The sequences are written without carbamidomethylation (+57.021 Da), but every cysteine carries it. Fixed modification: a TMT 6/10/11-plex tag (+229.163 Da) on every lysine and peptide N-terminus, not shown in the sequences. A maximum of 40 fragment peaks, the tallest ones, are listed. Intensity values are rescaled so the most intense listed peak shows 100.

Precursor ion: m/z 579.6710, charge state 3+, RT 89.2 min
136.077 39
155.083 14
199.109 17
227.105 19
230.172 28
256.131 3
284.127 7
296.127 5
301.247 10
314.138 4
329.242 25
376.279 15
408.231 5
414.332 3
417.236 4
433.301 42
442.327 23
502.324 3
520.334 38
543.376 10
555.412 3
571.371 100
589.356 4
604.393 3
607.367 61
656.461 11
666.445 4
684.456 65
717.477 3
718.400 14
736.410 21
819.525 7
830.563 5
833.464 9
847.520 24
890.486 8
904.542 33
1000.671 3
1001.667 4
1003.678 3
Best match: VIEIYGPESSGK (confidence 99%)
Modifications: only the fixed ones; Chemical formula: C73[13C]8H131N15[15N]2O24; Mass error: +8.6 ppm; Explained intensity: 96%; Cleavages seen: 11 of 11; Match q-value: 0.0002; Protein match: Protein RecA (recA, B8G068); Location: 62-73; Taxon: Desulfitobacterium hafniense; Order not shown by the fragments: none
Identified fragments: Imm-Y = 136.077 | int. GP = 155.083 | int. PE-CO = 199.109 | int. PE = 227.105 | tag ion = 230.172 | int. GPE = 284.127 | int. PES-H2O = 296.127 | a1 = 301.247 | int. PES = 314.138 | b1 = 329.242 | y1 = 376.279 | y6-H2O²⁺ = 408.231 | a2 = 414.332 | y6²⁺ = 417.236 | y2 = 433.301 | b2 = 442.327 | y3-H2O = 502.324 | y3 = 520.334 | a3 = 543.376 | b3 = 571.371 | y4-H2O = 589.356 | y4 = 607.367 | a4 = 656.461 | b4-H2O = 666.445 | b4 = 684.456 | y5-H2O = 718.400 | y5 = 736.410 | a5 = 819.525 | y6 = 833.464 | b5 = 847.520 | y7 = 890.486 | b6 = 904.542

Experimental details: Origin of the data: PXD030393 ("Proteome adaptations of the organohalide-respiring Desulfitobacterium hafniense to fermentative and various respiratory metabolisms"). The sample was taken from Desulfitobacterium hafniense DCB-2. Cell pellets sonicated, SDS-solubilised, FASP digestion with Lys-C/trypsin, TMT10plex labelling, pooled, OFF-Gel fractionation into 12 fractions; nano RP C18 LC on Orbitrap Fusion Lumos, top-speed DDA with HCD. Sample details: strain: DCB-2; material: cells; extract: OFF-Gel peptide fraction; fraction: 01. Protein cleavage by trypsin. Instrument: Orbitrap Fusion Lumos; fragmentation: HCD.